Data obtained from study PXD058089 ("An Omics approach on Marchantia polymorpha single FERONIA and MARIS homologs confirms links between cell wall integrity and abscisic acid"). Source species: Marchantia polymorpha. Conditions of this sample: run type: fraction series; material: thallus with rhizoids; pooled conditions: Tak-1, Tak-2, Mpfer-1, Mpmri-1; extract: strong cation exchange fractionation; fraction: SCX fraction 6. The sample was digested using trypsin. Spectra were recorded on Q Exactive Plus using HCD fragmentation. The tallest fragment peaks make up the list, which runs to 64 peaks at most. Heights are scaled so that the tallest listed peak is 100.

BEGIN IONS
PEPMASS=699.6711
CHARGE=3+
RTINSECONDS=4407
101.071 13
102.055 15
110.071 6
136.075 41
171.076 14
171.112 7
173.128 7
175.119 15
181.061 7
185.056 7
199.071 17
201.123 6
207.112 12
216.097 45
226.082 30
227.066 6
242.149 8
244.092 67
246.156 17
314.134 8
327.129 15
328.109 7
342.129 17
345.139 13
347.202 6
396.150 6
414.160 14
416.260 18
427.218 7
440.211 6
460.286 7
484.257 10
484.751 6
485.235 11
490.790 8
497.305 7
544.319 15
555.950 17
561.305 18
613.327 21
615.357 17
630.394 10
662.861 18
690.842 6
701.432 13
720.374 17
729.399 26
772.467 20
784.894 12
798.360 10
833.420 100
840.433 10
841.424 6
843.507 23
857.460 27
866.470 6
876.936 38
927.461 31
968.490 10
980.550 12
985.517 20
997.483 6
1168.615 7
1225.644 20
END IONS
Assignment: NETSPEDVGGMHAAAGILTAR (99%)
Modified residues: none
Elemental formula: C86H141N27O32S
Intensity explained: 59%
Bond coverage: 16 of 20
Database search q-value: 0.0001
Precursor neutral mass: 2095.991 Da
Order not shown by the fragments: N1-E2, G10-H12, G16-I17
Marked peaks: 833.420 = y17++; 244.092 = b2; 216.097 = a2; 876.936 = y18++; 927.461 = y19++; 226.082 = b2-H2O; 843.507 = y9; 613.327 = y13++; 1225.644 = y13; 772.467 = y8; 662.861 = y14++; 720.374 = y15++; 342.129 = internal-PED; 246.156 = y2; 175.119 = y1; 327.129 = b3-H2O; 102.055 = E immonium; 414.160 = b4-H2O; 701.432 = y7; 345.139 = b3; 784.894 = y16++; 630.394 = y6; 314.134 = internal-SPE; 460.286 = y4; 1168.615 = y12; 328.109 = b3-NH3; 227.066 = b2-NH3; 110.071 = H immonium; 347.202 = y3
Looks chimeric with: IGANEPSELSIQQNAQGLAR (3+, m/z 699.36): 171.112 = b2; 242.149 = b3; 416.260 = y4; 485.235 = b5; 544.319 = y5; 615.357 = y6; 729.399 = y7; 798.360 = b8; 857.460 = y8; 985.517 = y9